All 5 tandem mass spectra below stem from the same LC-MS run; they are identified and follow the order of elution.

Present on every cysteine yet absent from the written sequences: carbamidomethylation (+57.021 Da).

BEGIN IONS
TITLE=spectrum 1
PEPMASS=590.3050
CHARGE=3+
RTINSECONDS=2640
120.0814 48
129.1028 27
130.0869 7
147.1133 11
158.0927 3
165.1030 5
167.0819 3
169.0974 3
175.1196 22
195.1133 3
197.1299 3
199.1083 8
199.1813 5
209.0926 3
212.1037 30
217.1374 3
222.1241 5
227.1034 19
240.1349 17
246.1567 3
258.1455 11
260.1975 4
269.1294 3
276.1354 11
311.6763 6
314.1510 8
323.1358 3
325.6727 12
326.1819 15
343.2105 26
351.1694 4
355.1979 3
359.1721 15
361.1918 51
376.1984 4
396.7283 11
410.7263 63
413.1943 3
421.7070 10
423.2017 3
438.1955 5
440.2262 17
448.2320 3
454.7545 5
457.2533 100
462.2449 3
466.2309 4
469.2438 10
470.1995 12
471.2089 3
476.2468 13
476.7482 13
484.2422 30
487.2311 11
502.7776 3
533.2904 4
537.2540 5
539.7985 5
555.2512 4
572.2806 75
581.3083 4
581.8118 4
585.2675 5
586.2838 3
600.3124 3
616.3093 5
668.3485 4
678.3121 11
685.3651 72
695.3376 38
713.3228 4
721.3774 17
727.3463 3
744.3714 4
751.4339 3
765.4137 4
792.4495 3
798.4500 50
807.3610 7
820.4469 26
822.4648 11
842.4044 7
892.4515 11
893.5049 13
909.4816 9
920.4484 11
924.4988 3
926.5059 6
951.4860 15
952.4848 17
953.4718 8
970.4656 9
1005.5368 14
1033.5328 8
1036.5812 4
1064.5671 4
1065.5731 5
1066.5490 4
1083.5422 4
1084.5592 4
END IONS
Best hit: KEPEPNFQLLDNPAR isolated at M+1 (90%)
Explained intensity: 57%
Fragment assignments:
* 175.1196 = y1
* 246.1567 = y2
* 343.2105 = y3
* 457.2533 = y4
* 572.2806 = y5
* 685.3651 = y6
* 798.4500 = y7
* 926.5059 = y8
* 258.1455 = b2
* 355.1979 = b3
* 484.2422 = b4
* 695.3376 = b6
* 842.4044 = b7
* 421.7070 = b7^2
* 970.4656 = b8
* 1083.5422 = b9
* 158.0927 = y1-NH3
* 326.1819 = y3-NH3
* 440.2262 = y4-NH3
* 555.2512 = y5-NH3
* 909.4816 = y8-NH3
* 454.7545 = y8-H2O^2
* 240.1349 = b2-H2O
* 169.0974 = b3-H2O^2
* 466.2309 = b4-H2O
* 678.3121 = b6-NH3
* 413.1943 = b7-NH3^2
* 199.1083 = internal-EP-CO
* 209.0926 = internal-EP-H2O
* 212.1037 = internal-PN
* 227.1034 = internal-EP
* 276.1354 = internal-FQ
* 359.1721 = internal-PNF
* 487.2311 = internal-PNFQ
* 585.2675 = internal-PEPNF
* 600.3124 = internal-PNFQL
* 713.3228 = internal-PEPNFQ
* 120.0814 = imm. F

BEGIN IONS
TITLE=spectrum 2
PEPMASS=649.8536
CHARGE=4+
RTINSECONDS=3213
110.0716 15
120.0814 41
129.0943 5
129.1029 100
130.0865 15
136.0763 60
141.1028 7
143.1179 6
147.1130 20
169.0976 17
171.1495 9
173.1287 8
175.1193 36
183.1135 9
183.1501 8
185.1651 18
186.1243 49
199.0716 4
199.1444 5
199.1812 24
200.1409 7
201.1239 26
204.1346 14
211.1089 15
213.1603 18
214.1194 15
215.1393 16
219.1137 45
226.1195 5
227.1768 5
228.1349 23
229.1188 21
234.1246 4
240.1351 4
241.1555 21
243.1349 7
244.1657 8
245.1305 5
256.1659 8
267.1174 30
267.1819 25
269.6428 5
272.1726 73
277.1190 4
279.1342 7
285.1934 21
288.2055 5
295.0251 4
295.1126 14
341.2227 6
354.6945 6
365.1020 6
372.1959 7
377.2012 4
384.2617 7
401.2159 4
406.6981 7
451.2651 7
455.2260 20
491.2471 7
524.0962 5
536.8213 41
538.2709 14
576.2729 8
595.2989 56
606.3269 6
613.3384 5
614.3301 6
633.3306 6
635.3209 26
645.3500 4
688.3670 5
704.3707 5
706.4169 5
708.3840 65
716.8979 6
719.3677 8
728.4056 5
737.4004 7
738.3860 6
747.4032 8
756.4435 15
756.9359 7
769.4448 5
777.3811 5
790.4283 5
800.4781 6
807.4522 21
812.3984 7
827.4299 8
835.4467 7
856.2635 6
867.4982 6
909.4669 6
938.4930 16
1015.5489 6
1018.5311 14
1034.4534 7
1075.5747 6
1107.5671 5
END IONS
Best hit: GKVVIDAFRLINANM[Oxidation]MVLGHEPR (95%)
Explained intensity: 35%
Fragment assignments:
* 175.1193 = y1
* 272.1726 = y2
* 401.2159 = y3
* 538.2709 = y4
* 269.6428 = y4^2
* 595.2989 = y5
* 708.3840 = y6
* 354.6945 = y6^2
* 807.4522 = y7
* 938.4930 = y8
* 738.3860 = y19^3
* 186.1243 = b2
* 285.1934 = b3
* 384.2617 = b4
* 756.4435 = b14^2
* 790.4283 = y7-NH3
* 169.0976 = b2-NH3
* 267.1819 = b3-H2O
* 645.3500 = prec-H2O^4
* 341.2227 = internal-LIN
* 110.0716 = imm. H
* 120.0814 = imm. F

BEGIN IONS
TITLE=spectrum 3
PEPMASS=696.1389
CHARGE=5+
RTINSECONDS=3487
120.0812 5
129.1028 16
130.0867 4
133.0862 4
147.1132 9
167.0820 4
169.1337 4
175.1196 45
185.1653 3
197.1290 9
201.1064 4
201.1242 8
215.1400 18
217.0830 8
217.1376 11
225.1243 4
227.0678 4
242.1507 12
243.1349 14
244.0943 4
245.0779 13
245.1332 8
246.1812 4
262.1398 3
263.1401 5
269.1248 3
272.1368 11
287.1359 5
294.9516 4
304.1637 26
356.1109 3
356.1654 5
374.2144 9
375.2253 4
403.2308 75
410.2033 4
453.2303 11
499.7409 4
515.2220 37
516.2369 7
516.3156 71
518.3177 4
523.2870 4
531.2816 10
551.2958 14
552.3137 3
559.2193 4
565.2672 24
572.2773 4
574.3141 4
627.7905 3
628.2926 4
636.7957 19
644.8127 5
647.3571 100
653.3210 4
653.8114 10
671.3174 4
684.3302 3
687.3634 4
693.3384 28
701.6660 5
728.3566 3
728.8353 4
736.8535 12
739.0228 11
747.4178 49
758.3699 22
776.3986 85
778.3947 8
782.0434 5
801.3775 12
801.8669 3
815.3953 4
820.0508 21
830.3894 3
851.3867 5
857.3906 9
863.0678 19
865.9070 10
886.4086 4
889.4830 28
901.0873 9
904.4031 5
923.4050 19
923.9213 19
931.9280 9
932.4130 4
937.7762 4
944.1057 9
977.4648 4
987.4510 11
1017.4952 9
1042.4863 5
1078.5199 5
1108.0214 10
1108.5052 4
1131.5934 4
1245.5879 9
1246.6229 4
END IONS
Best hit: RDAGDKDKEQELSEEDKQLQDELEMLVER isolated at M+1 (90%)
Explained intensity: 64%
Fragment assignments:
* 175.1196 = y1
* 304.1637 = y2
* 403.2308 = y3
* 516.3156 = y4
* 647.3571 = y5
* 776.3986 = y6
* 889.4830 = y7
* 272.1368 = b2
* 515.2220 = b5
* 572.2773 = b10^2
* 636.7957 = b11^2
* 693.3384 = b12^2
* 736.8535 = b13^2
* 801.3775 = b14^2
* 923.4050 = b16^2
* 987.4510 = b17^2
* 1108.0214 = b19^2
* 739.0228 = b19^3
* 820.0508 = b21^3
* 863.0678 = b22^3
* 287.1359 = y2-NH3
* 627.7905 = b11-H2O^2
* 684.3302 = b12-H2O^2
* 857.3906 = b15-NH3^2
* 1042.4863 = b18-H2O^2
* 201.1242 = internal-LS
* 215.1400 = internal-EL-CO
* 217.0830 = internal-SE
* 217.1376 = internal-ML-CO
* 225.1243 = internal-EL-H2O
* 227.0678 = internal-ED-H2O
* 242.1507 = internal-QL
* 243.1349 = internal-EL
* 244.0943 = internal-QD
* 245.0779 = internal-ED
* 245.1332 = internal-ML
* 628.2926 = b11-H2O^2 isotope

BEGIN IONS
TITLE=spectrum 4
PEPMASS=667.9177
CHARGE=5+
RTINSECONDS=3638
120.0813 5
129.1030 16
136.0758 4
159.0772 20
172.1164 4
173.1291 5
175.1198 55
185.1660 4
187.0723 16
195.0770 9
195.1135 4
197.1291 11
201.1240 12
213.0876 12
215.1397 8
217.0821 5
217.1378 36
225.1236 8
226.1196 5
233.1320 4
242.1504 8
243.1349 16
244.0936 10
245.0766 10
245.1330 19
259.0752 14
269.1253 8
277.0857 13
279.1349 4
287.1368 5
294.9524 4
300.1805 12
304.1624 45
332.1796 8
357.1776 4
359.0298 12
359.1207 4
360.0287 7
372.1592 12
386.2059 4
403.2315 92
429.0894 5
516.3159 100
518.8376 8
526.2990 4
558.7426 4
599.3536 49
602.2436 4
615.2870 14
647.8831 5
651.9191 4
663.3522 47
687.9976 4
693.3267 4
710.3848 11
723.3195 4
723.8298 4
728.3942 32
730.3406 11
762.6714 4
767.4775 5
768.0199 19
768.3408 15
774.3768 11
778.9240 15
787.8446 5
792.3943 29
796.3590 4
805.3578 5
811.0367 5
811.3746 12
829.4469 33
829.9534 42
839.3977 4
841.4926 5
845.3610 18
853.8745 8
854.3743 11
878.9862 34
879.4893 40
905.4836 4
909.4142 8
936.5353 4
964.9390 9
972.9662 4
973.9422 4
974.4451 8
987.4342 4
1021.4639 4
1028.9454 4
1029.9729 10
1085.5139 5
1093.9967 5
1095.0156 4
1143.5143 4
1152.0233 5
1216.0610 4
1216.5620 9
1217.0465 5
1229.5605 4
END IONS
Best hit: DAGDKDKEQELSEEDKQLQDELEM[Oxidation]LVER (99%)
Explained intensity: 60%
Fragment assignments:
* 175.1198 = y1
* 304.1624 = y2
* 403.2315 = y3
* 516.3159 = y4
* 663.3522 = y5
* 332.1796 = y5^2
* 792.3943 = y6
* 905.4836 = y7
* 187.0723 = b2
* 244.0936 = b3
* 359.1207 = b4
* 602.2436 = b6
* 730.3406 = b7
* 287.1368 = b8^3
* 987.4342 = b9
* 558.7426 = b10^2
* 1229.5605 = b11
* 615.2870 = b11^2
* 723.3195 = b13^2
* 787.8446 = b14^2
* 845.3610 = b15^2
* 909.4142 = b16^2
* 1029.9729 = b18^2
* 1093.9967 = b19^2
* 768.0199 = b20^3
* 811.0367 = b21^3
* 386.2059 = y3-NH3
* 599.3536 = y5-CH4SO
* 300.1805 = y5-CH4SO^2
* 728.3942 = y6-CH4SO
* 774.3768 = y6-H2O
* 1021.4639 = b18-NH3^2
* 159.0772 = a2
* 173.1291 = internal-LS-CO
* 201.1240 = internal-LS
* 215.1397 = internal-EL-CO
* 217.0821 = internal-SE
* 225.1236 = internal-EL-H2O
* 242.1504 = internal-QL
* 243.1349 = internal-EL
* 245.0766 = internal-ED
* 259.0752 = internal-EM[Oxidation]-H2O
* 277.0857 = internal-EM[Oxidation]
* 357.1776 = internal-LQD
* 811.3746 = b21^3 isotope

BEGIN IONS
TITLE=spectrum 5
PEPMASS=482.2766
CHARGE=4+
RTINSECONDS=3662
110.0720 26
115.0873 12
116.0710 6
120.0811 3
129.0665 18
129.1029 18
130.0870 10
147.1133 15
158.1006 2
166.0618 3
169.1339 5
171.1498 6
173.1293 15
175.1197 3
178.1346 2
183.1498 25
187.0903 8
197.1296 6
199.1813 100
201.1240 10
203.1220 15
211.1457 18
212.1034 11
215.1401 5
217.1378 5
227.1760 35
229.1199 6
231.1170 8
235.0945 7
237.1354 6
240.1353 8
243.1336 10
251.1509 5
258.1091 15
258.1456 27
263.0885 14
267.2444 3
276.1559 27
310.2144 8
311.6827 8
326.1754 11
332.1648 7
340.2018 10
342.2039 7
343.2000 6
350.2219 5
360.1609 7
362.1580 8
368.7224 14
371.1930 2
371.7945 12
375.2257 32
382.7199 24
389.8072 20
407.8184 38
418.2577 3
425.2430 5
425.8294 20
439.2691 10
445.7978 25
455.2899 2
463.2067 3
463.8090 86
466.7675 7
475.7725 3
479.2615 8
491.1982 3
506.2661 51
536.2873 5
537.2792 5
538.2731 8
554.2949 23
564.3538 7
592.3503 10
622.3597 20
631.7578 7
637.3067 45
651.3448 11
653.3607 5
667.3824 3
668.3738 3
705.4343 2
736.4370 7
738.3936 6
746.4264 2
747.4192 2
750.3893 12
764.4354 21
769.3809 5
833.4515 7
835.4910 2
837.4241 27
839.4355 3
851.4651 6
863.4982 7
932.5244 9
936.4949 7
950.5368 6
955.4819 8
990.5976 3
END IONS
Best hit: ILPNKVDPLVSLMMVEK (99%)
Explained intensity: 40%
Fragment assignments:
* 147.1133 = y1
* 276.1559 = y2
* 375.2257 = y3
* 506.2661 = y4
* 637.3067 = y5
* 750.3893 = y6
* 837.4241 = y7
* 936.4949 = y8
* 227.1760 = b2
* 990.5976 = b9
* 129.1029 = y1-H2O
* 130.0870 = y1-NH3
* 258.1456 = y2-H2O
* 199.1813 = a2
* 310.2144 = internal-PLV
* 332.1648 = internal-SLM
* 340.2018 = internal-PNK
* 343.2000 = internal-KVD
* 360.1609 = internal-MVE
* 362.1580 = internal-MMV
* 425.2430 = internal-VDPL
* 439.2691 = internal-PNKV
* 463.2067 = internal-SLMM
* 491.1982 = internal-MMVE
* 554.2949 = internal-PNKVD
* 651.3448 = internal-PNKVDP

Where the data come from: Sample species: Homo sapiens. The peptides come from proteins digested with trypsin. Fragmentation technique: HCD.